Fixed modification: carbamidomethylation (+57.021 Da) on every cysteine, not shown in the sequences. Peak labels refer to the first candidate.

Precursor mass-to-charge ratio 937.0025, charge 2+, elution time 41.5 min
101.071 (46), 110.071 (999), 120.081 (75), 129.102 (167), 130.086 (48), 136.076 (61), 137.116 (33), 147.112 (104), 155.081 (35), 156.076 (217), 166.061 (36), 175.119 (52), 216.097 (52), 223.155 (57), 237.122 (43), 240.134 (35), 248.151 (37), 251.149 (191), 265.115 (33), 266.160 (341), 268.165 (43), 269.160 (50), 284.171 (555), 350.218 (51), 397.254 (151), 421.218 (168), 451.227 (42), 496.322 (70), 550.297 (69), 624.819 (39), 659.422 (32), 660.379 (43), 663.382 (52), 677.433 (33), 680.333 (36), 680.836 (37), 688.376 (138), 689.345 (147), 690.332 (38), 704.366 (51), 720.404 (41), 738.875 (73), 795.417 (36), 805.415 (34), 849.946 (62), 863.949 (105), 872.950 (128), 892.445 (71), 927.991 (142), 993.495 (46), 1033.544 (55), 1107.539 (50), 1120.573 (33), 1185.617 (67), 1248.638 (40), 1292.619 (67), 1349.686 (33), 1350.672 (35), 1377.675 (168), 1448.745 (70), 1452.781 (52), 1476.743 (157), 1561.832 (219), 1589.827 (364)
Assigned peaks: [(147.112, "y1 +K"), (284.171, "y2 +H"), (397.254, "y3 +L"), (496.322, "y4 +V"), (1185.617, "y10"), (1452.781, "y13 +PGL"), (265.115, "b2 +YT"), (421.218, "b3 +R"), (688.376, "b6 +PGL"), (1033.544, "b9 +PTF"), (1120.573, "b10 +S"), (1248.638, "b11 +Q"), (624.819, "b11^2+"), (1377.675, "b12 +E"), (689.345, "b12^2+"), (1476.743, "b13 +V"), (738.875, "b13^2+"), (1589.827, "b14 +L"), (795.417, "b14^2+"), (863.949, "b15^2+ +H"), (129.102, "y1-18"), (130.086, "y1-17"), (266.160, "y2-18"), (680.333, "b12-18^2+"), (237.122, "a2"), (660.379, "a6"), (1349.686, "a12"), (1448.745, "a13"), (1561.832, "a14"), (927.991, "p-18^2+"), (155.081, "internal-PG"), (216.097, "internal-SQ"), (223.155, "internal-LH-28"), (251.149, "internal-LH"), (268.165, "internal-PGL"), (350.218, "internal-VLH"), (101.071, "imm Q"), (110.071, "imm H"), (120.081, "imm F"), (136.076, "imm Y"), (680.836, "b12-18^2+ M+1")]
Plausible peptides:
#1 YTRPGLPTFSQEVLHK, very high
PTMs: none; Chemical formula: C86H133N23O24; Calculated monoisotopic mass: 1871.9894 Da; Precursor error: +0.6 ppm; Bonds covered: 10 of 15; Protein match: Zinc finger protein 512 (ZNF512, Q96ME7); Neutral mass: 1871.990 Da; Stretches of unproven order: Y1-T2, P4-L6, P7-F9

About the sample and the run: Origin (species): Homo sapiens. The sample: strain: HEK293T; material: nuclear extract pull-down; extract: mononucleosome pull-down, in-gel digest; bait: H2AK119ub1 mononucleosome and unmodified H2A mononucleosome mixed. The proteins were cleaved with trypsin. The spectra come from Q Exactive, and fragmentation was by HCD.